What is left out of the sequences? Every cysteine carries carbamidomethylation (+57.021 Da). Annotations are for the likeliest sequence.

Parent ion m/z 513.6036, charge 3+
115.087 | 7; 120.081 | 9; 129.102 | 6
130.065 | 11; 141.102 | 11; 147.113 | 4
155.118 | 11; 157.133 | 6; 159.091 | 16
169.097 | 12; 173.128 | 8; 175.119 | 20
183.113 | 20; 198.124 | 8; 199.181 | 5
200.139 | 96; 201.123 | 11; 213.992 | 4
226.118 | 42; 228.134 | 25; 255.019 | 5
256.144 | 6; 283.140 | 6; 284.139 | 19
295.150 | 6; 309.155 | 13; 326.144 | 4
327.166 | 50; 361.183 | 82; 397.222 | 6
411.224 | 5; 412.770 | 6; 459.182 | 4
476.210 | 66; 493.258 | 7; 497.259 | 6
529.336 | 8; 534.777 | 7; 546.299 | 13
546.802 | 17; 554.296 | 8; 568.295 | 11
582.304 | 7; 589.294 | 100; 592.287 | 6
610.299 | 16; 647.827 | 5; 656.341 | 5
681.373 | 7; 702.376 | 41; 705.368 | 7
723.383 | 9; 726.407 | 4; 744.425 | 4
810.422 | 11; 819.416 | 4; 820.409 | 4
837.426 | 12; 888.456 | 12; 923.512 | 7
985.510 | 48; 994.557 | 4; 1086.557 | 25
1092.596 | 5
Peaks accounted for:
W immonium	159.091
y1+	175.119
int PQ-CO	198.124
a2+	200.139
int PQ	226.118
b2+	228.134
int PW-CO	256.144
int PW	284.139
y5++	295.150
int PQT-H2O	309.155
int PQT	327.166
y3+	361.183
int PWI	397.222
y4-NH3+	459.182
y4+	476.210
y8++	493.258
y9-H2O++	534.777
b5+	554.296
y5+	589.294
int PQTPW	610.299
y11-NH3++	647.827
y11++	656.341
y6+	702.376
int PQTPWI	723.383
b7-H2O+	819.416
b7+	837.426
y7+	888.456
y8+	985.510
y9+	1086.557
Peptide: NLPQTPWIIDGER [0.99]
Mods: none | Chemical formula: C69H107N19O21 | Theoretical neutral mass: 1537.7889 Da | Error: +0.1 ppm | Matched intensity: 74% | Protein match: tRNA pseudouridine synthase Pus10 (PUS10, Q3MIT2) | Residues: 300-312 | Taxon: Homo sapiens

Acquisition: Organism of origin: Homo sapiens. Cleavage enzyme: trypsin. The data were collected using HCD fragmentation.